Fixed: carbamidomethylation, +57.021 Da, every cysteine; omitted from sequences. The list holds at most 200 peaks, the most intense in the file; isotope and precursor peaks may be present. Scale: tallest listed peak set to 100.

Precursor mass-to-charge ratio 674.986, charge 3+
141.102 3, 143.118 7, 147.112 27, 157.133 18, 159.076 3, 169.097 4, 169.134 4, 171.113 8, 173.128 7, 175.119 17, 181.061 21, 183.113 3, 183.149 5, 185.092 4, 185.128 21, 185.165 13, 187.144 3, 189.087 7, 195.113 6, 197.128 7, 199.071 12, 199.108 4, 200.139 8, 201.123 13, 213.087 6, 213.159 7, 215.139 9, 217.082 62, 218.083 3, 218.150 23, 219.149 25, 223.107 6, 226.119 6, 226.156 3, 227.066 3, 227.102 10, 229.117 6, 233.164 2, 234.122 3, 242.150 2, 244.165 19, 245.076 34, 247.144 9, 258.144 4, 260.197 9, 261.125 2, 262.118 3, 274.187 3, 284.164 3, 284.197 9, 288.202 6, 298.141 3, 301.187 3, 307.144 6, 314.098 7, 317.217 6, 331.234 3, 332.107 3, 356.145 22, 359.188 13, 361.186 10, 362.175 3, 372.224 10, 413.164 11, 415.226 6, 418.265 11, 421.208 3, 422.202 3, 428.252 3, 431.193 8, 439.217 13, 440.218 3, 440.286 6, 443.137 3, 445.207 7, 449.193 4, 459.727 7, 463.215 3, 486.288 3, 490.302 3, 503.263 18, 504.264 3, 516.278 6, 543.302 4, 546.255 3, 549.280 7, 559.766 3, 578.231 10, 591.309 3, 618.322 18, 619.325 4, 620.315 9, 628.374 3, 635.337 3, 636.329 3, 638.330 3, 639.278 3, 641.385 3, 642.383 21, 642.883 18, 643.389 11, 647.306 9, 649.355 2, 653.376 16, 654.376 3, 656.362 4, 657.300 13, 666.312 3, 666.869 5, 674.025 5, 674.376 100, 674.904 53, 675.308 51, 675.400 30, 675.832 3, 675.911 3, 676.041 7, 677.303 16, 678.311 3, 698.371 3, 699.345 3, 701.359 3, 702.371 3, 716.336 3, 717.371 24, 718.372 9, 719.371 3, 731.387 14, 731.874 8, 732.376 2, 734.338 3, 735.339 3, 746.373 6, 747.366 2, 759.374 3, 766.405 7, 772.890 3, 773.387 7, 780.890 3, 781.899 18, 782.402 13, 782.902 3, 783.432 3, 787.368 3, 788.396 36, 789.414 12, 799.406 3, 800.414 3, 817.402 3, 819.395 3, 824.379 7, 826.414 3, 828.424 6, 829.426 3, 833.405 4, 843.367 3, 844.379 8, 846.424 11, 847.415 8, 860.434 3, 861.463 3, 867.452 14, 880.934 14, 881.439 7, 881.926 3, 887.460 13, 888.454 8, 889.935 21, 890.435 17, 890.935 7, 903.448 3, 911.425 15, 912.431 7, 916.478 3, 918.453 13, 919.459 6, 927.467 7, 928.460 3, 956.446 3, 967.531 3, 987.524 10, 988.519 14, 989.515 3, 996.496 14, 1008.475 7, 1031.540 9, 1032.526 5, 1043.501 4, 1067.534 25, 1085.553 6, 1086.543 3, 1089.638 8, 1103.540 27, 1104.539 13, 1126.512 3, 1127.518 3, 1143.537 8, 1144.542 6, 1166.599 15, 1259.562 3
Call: no peptide assigned
Observed mass: 2021.936 Da

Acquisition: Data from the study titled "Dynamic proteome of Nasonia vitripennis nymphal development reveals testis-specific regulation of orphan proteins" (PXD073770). Organism(s): Nasonia vitripennis. Proteolytic enzyme: trypsin. Measurements were performed with Q Exactive HF as the instrument.